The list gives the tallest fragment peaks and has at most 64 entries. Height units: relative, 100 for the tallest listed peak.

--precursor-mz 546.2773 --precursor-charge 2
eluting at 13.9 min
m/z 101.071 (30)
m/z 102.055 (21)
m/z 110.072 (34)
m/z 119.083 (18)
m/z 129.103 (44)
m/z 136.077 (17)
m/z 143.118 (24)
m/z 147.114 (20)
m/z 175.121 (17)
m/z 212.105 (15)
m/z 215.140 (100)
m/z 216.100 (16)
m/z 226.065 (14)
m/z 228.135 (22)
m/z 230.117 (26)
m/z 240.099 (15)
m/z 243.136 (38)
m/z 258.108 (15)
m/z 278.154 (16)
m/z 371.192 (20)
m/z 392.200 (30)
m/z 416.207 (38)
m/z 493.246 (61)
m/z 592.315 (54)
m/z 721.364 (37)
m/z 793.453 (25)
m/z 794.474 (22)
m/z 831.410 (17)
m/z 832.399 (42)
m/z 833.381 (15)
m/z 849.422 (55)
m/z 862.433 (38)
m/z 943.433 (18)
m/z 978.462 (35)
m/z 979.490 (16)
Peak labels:
y1 +K	147.114
y2 +M	278.154
y3 +N	392.200
y4 +T	493.246
y5 +V	592.315
y6 +E	721.364
y7 +Q	849.422
y8 +E	978.462
b2 +IE	243.136
b3 +Q	371.192
y1-18	129.103
y7-18	831.410
y7-17	832.399
y7-18^2	416.207
a2	215.140
int(TN)	216.100
int(EQ-28)	230.117
int(EQ-18)	240.099
int(EQ)	258.108
imm Q	101.071
imm E	102.055
Assignment: IEQEVTNMK [99%]
Modifications: none | Molecular formula: C45H78N12O17S | Calculated monoisotopic mass: 1090.5329 Da | Bond coverage: 8 of 8 | Precursor neutral mass: 1090.540 Da

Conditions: Sample: Saccharomyces cerevisiae. Recorded for this sample: material: mitochondria; genotype: wild type; method: Orbitrap Exploris 480, DDA positive mode. Enzyme: trypsin. Fragment ions were generated by HCD.